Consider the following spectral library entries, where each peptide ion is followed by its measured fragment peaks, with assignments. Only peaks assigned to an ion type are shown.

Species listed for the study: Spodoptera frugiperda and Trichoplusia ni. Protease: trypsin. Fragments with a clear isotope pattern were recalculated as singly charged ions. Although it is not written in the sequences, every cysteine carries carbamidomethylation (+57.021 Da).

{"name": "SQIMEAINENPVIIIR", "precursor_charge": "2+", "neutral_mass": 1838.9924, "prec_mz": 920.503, "mz_values": [175.12,188.10,199.07,216.10,217.14,245.13,261.09,288.20,310.21,311.17,329.18,332.13,374.17,401.29,445.21,460.22,514.37,589.27,613.43,642.29,643.28,660.30,710.49,773.39,824.54,953.58,1050.60,1067.62,1180.71,1251.74,1380.79,1494.80,1511.83], "intensity_values": [14,1,2,71,3,7,6,9,2,2,34,10,12,17,5,3,8,5,2,6,2,11,34,2,35,29,5,100,59,71,60,2,39], "assignment": ["y(1)","a(2)","b(2)-NH3","b(2)","internal IM-CO","internal IM","internal ME","y(2)","internal PVI","b(3)-H2O","b(3)","internal MEA","internal IME","y(3)","internal IMEA","b(4)","y(4)","b(5)","y(5)","b(6)-H2O","b(6)-NH3","b(6)","y(6)","b(7)","y(7)","y(8)","y(9)-NH3","y(9)","y(10)","y(11)","y(12)","y(13)-NH3","y(13)"]}
Confidence: almost certain

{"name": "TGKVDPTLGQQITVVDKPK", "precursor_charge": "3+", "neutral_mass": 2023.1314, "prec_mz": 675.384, "mz_values": [129.10,147.11,159.08,171.11,173.13,181.10,186.09,186.12,199.11,201.12,226.16,244.13,244.17,287.17,343.20,368.23,372.26,386.24,487.29,499.27,501.27,586.36,598.33,606.86,625.33,663.39,681.36,685.43,699.37,786.47,812.45,869.48,899.56,997.53,1010.60,1027.62,1125.59,1137.66,1195.66,1523.89], "intensity_values": [27,3,3,2,6,3,10,5,2,9,3,8,19,9,10,3,18,16,14,3,33,34,3,2,3,2,22,28,31,100,33,23,46,23,14,26,40,8,2,26], "assignment": ["y(1)-H2O","y(1)","b(2)","internal LG","internal TV-CO","internal PT-H2O","internal GQ","internal GK","internal PT","internal TV","y(2)-H2O","internal DK","y(2)","b(3)","internal KVD","b(4)-H2O","y(3)","b(4)","y(4)","b(10)++","b(5)","y(5)","y(11)-NH3++","y(11)++","internal PTLGQQ","y(12)++","b(7)-H2O","y(6)","b(7)","y(7)","b(8)","b(9)","y(8)","b(10)","y(9)-NH3","y(9)","b(11)","y(10)-H2O","y(11)-NH3","y(14)"]}
Confidence: almost certain

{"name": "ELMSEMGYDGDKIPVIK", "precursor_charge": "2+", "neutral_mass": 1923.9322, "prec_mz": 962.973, "mz_values": [129.10,130.09,147.11,169.13,197.13,199.07,201.07,215.14,217.08,219.08,225.12,242.19,243.13,260.20,310.21,330.11,348.12,356.16,359.26,374.17,416.18,443.19,456.32,461.20,569.40,572.24,590.25,668.35,668.85,697.50,869.55,954.47,984.58,1147.63,1204.66,1335.70,1451.62,1464.74,1469.63,1551.77,1682.81,1924.95], "intensity_values": [11,7,15,4,21,5,6,34,8,6,7,5,43,28,10,9,11,12,4,9,5,8,100,5,8,15,6,4,5,10,21,6,22,13,61,31,12,14,12,34,13,32], "assignment": ["y(1)-H2O","y(1)-NH3","y(1)","internal PV-CO","internal PV","internal SE-H2O","internal MS-H2O","a(2)","internal SE","internal MS","b(2)-H2O","y(2)-H2O","b(2)","y(2)","internal IPV","internal MSE-H2O","internal MSE","b(3)-H2O","y(3)","b(3)","internal DGDK","b(4)-H2O","y(4)","b(4)","y(5)","b(5)-H2O","b(5)","y(12)++","y(12)++ 13C","y(6)","y(8)","precursor-NH3++","y(9)","y(10)","y(11)","y(12)","b(13)-H2O","y(13)","b(13)","y(14)","y(15)","precursor"]}
Confidence: almost certain